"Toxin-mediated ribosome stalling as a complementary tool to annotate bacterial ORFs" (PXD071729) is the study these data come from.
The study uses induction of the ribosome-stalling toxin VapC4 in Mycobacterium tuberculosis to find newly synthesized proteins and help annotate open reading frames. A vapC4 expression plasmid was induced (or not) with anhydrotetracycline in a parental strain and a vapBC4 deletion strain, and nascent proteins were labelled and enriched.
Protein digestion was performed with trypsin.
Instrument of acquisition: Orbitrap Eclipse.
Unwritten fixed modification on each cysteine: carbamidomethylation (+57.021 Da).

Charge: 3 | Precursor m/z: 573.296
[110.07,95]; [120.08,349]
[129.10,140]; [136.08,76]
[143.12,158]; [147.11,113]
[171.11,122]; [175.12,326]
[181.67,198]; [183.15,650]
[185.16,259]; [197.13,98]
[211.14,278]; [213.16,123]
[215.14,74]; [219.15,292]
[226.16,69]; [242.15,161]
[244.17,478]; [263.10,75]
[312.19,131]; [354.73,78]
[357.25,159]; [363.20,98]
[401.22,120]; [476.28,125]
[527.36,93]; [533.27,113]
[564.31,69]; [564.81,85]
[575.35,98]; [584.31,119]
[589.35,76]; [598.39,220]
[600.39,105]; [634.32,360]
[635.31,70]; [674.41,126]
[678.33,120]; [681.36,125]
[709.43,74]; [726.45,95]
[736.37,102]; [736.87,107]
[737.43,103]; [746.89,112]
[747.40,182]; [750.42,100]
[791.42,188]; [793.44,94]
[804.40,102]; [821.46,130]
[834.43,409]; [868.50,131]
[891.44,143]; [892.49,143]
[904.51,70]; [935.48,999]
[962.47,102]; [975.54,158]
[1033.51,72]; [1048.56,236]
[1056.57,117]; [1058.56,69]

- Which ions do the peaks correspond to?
  175.12 y1 +R, 363.20 y3 +ST, 476.28 y4 +L, 575.35 y5 +V, 674.41 y6 +V, 868.50 y8 +GH, 1056.57 y10 +GM, 736.37 y14++, 678.33 b13++, 584.31 y11-NH3++, 219.15 a2, 110.07 imm H, 120.08 imm F, 736.87 y14++ M+1

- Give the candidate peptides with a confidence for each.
  1) FVTGEQGMGHVVLSTR (0.99)
Apparently also in the isolation window: VLLAHTDAATQAAVLPK, charge 3, m/z 573.67; its peaks: 147.11 y1, 213.16 b2, 244.17 y2, 357.25 y3, 527.36 y5, 598.39 y6, 726.45 y7, 750.42 b7, 821.46 b8, 892.49 b9